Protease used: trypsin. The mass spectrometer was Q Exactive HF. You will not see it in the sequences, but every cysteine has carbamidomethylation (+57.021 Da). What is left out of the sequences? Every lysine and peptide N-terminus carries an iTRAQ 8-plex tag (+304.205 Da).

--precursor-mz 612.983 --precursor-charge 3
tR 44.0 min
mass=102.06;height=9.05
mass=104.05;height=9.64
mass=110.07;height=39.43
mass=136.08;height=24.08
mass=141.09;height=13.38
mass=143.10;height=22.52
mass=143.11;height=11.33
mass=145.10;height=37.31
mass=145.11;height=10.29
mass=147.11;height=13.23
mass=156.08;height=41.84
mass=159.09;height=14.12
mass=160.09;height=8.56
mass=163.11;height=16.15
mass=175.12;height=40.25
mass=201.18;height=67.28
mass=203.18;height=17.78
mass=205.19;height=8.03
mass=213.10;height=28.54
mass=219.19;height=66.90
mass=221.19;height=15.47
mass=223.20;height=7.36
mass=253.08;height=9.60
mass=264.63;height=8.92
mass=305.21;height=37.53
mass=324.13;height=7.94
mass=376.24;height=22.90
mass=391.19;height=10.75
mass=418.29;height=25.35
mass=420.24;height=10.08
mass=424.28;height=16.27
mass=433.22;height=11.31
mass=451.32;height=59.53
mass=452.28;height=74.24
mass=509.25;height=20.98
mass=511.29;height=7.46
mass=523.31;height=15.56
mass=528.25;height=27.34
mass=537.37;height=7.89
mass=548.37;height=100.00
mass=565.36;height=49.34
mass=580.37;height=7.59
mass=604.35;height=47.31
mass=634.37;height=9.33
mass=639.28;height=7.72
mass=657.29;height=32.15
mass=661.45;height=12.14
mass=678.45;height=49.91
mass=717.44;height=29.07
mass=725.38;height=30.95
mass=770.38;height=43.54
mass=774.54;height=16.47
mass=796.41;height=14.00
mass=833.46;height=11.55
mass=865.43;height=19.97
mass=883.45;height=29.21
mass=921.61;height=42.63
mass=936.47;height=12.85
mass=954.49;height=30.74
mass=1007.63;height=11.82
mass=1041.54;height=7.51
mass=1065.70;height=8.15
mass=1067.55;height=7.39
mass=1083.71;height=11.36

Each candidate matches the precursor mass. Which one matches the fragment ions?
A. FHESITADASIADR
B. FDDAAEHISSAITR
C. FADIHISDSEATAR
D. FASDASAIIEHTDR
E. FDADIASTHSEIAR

FASDASAIIEHTDR, candidate D.

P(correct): 99%
Identified fragments: b1 = 452.28, y6 = 770.38, y1 = 175.12, immonium H = 110.07, y5 = 657.29, b4 = 725.38, b7 = 954.49, b6 = 883.45, y4 = 528.25, b6-18 = 865.43, a1 = 424.28, b2 = 523.31, b5 = 796.41, b7-18 = 936.47, y3 = 391.19, immonium E = 102.06, y4^2 = 264.63, y5-18 = 639.28, y9 = 1041.54, b8 = 1067.55